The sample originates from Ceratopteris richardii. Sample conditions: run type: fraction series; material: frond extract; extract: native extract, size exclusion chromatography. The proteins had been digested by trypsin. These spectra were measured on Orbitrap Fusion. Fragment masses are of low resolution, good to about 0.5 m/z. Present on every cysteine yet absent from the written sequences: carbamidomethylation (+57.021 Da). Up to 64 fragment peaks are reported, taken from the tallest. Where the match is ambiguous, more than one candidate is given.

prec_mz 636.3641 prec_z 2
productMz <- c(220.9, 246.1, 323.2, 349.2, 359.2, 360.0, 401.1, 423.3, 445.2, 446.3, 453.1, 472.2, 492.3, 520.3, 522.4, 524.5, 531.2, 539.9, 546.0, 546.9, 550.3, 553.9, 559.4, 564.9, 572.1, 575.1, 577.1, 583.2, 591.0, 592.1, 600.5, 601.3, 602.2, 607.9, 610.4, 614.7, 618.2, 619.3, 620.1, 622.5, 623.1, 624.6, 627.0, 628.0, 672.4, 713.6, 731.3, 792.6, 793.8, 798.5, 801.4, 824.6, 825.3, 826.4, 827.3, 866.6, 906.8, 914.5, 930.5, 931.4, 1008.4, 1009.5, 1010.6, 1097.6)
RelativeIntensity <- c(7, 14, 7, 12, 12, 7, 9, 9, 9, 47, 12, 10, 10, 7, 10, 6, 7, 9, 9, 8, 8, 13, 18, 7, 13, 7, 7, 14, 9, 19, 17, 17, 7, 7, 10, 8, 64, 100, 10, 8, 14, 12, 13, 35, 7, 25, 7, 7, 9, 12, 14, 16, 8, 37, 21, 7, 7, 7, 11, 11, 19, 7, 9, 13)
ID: DLLEELISIAR (confidence 0.99)
PTMs: none; Matched intensity: 23%; Backbone bonds with an ion: 9 of 10; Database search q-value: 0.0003; Order not fixed by the main ion series: D1-L2
Peak annotations: 246.1 is y2, 359.2 is y3, 446.3 is y4, 559.4 is y5, 672.4 is y6, 801.4 is y7, 930.5 is y8, 522.4 is y9 2+, 826.4 is b7, 1097.6 is b10, 827.3 is b7 isotope